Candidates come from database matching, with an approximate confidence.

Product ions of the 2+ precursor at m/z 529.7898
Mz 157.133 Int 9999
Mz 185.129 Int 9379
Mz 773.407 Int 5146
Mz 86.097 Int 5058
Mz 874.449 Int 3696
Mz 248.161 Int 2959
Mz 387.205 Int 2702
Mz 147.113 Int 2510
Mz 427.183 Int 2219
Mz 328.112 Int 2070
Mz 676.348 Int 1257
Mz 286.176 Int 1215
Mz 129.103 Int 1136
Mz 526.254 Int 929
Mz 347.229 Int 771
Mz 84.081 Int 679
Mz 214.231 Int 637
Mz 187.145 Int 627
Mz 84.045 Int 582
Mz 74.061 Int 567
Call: ALTPDDVVTK, 0.99
Mods: none; Elemental formula: C46H79N11O17; Calculated monoisotopic mass: 1057.5655 Da; Error: -0.5 ppm; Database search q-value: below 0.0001; Observed mass: 1057.565 Da; Stretches of unproven order: A1-L2, D5-V7
Annotation:
mz,ion
74.061,T immonium
84.081,K-NH3 immonium
86.097,L/I immonium
129.103,y1-H2O
147.113,y1
157.133,a2
185.129,b2
248.161,y2
286.176,b3
328.112,internal PDD
347.229,y3
387.205,y7^2
427.183,internal PDDV
526.254,internal PDDVV
676.348,y6
773.407,y7
874.449,y8

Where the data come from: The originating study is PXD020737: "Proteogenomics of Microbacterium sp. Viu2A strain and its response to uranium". The analysed material came from Microbacterium sp. Sample details: strain: Viu2A. The sample was digested using trypsin. The instrument in this experiment was Q Exactive HF.